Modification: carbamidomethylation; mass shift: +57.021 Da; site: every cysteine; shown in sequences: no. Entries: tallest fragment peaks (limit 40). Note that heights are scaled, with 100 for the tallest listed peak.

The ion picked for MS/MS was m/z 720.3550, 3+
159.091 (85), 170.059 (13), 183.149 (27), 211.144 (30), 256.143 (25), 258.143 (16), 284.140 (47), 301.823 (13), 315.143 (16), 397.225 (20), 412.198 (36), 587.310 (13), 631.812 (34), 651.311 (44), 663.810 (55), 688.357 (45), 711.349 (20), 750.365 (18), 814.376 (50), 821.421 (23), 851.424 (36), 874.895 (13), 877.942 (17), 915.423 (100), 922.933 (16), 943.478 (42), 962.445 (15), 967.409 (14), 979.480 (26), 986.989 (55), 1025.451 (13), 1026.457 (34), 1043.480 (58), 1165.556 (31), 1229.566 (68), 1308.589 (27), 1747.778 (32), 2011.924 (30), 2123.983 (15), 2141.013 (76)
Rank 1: WSMLLAEGRPAREDDGVEK [0.60]
Matched peaks: 159.091 immonium W; 258.143 y2-H2O; 821.421 y15++; 877.942 y16++; 943.478 y17++; 986.989 y18++
Probably co-isolated: LPWQTYGTAM[+15.9949]QK, charge 2, m/z 720.35; its peaks: 211.144 b2; 397.225 b3; 651.311 y6; 814.376 y7; 915.423 y8; 1043.480 y9; 1229.566 y10

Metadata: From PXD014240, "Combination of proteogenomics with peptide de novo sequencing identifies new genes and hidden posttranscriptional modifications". Organism: Sordaria macrospora. Sample conditions: strain: R19027 (wild type); genotype: wild type; genome: PRJNA391581; material: mycelium; time: 7 days; medium: BMM liquid medium; method: trypsin digestion, pH 8. The protease used was trypsin.